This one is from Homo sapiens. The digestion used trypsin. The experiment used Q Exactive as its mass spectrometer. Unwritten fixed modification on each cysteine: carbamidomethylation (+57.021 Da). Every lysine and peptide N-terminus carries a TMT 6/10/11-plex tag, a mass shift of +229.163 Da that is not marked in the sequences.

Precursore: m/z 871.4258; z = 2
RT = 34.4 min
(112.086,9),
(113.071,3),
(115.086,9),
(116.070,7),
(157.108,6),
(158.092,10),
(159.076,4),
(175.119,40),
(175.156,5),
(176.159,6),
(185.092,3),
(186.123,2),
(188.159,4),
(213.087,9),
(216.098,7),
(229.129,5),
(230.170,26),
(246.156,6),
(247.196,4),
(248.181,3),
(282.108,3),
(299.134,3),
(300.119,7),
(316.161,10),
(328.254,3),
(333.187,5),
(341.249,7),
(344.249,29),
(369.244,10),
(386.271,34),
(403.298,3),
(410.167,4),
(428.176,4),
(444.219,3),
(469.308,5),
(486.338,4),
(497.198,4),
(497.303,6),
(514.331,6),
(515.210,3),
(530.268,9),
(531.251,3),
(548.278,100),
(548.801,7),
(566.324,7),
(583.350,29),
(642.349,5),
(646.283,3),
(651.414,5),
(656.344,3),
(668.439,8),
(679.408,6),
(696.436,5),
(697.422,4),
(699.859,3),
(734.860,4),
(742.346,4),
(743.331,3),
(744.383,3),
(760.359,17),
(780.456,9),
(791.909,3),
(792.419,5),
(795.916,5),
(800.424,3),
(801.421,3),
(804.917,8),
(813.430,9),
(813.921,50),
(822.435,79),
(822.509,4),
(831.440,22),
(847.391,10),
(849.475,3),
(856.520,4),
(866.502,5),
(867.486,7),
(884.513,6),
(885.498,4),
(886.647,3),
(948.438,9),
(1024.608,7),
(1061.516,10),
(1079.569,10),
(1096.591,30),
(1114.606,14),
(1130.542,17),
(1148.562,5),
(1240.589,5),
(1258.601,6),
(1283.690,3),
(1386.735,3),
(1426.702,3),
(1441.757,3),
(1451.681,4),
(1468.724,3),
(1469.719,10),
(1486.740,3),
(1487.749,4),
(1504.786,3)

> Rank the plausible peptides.
1) RQS[Phospho]LTSPDSQSAR | confident

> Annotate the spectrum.
y1 = 175.119, y2 = 246.156, y3 = 333.187, y5 = 548.278, y7 = 760.359, y8 = 847.391, y9 = 948.438, y10 = 1061.516, b1 = 386.271, b2 = 514.331, y1-H2O = 157.108, y1-NH3 = 158.092, y2-NH3 = 229.129, y3-NH3 = 316.161, y4-NH3 = 444.219, y5-H2O = 530.268, y5-NH3 = 531.251, y6-NH3 = 646.283, y7-H2O = 742.346, y7-NH3 = 743.331, y11-H3PO4 = 1130.542, y12-H3PO4 = 1258.601, b2-NH3 = 497.303, b3-H3PO4 = 583.350, b4-H3PO4 = 696.436, b6-H3PO4 = 884.513, b8-H3PO4 = 1096.591, b8-H3PO4++ = 548.801, b10-H3PO4++ = 656.344, b11-H3PO4++ = 699.859, a2 = 486.338, prec-H3PO4++ = 822.435, SA internal = 159.076, SP internal = 185.092, PD internal = 213.087, SQ internal = 216.098, SPD-H2O internal = 282.108, SPD internal = 300.119, PDSQ internal = 428.176, PDSQS internal = 515.210, imm(R-NH3) = 112.086, cleaved tag = 230.170

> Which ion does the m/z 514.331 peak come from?
m/z: 514.331 | Ion: b2 | Description: the first 2 residues (RQ), charge 1+

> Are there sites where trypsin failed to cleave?
1 left uncut: after R1.

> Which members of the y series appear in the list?
y1, y2, y3, y5, y7, y8, y9 and y10.

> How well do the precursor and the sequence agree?
The calculated m/z equals 871.4252; accordingly, the error equals +0.7 ppm.